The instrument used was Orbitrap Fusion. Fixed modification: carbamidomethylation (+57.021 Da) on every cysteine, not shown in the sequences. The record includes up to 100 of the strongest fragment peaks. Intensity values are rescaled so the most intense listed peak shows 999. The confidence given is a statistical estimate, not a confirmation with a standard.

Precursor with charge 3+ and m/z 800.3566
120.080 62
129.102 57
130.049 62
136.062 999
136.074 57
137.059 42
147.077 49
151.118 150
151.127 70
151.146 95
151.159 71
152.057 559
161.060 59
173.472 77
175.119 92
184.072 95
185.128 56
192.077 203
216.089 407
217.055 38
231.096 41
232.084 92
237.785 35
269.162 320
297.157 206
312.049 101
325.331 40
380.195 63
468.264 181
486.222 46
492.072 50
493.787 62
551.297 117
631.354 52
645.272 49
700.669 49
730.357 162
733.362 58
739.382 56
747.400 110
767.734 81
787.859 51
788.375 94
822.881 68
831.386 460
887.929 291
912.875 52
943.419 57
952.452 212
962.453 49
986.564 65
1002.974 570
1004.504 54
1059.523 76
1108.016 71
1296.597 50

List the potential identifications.
1. NS[Phospho]ITEISDNEDDLLEYHRR (99%)

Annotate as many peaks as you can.
  175.119 y1
  631.354 y4
  986.564 y7
  493.787 y7²⁺
  551.297 y8²⁺
  730.357 y11²⁺
  787.859 y12²⁺
  831.386 y13²⁺
  887.929 y14²⁺
  952.452 y15²⁺
  1002.974 y16²⁺
  1059.523 y17²⁺
  822.881 y13-NH3²⁺
  184.072 b2-H3PO4
  297.157 b3-H3PO4
  136.074 immonium Y